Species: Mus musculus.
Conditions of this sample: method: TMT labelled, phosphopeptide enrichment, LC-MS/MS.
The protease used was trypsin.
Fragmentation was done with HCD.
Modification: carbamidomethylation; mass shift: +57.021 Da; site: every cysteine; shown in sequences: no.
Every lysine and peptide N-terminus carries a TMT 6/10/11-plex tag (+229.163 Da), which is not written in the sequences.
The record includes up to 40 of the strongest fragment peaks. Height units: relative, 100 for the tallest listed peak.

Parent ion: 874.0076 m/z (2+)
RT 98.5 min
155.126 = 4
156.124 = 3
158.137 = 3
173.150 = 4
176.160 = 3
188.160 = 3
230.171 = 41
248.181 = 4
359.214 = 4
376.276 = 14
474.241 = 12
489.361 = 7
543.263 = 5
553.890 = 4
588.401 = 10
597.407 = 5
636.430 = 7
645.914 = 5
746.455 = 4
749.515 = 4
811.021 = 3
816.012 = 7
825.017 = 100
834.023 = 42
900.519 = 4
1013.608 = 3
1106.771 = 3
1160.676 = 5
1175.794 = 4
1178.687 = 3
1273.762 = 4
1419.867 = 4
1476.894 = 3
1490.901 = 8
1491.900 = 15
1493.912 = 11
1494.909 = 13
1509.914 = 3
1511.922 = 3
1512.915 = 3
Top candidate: EDS[Phospho]KLFLK
ID confidence: secure
Monoisotopic mass: 1745.9937 Da | Matched intensity: 61% | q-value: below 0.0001 | From protein: Large neutral amino acids transporter small subunit 4 (Slc43a2, Q8CGA3)
Assigned peaks: 230.17: tag ion; 359.21: b1; 376.28: y1; 474.24: b2; 489.36: y2; 543.26: b3-H3PO4; 553.89: y5++; 588.40: y6-H3PO4++; 636.43: y3; 645.91: y7-H3PO4++; 749.52: y4; 825.02: parent-H3PO4++; 900.52: b4-H3PO4; 1013.61: b5-H3PO4; 1106.77: y5; 1160.68: b6-H3PO4; 1175.79: y6-H3PO4; 1273.76: y6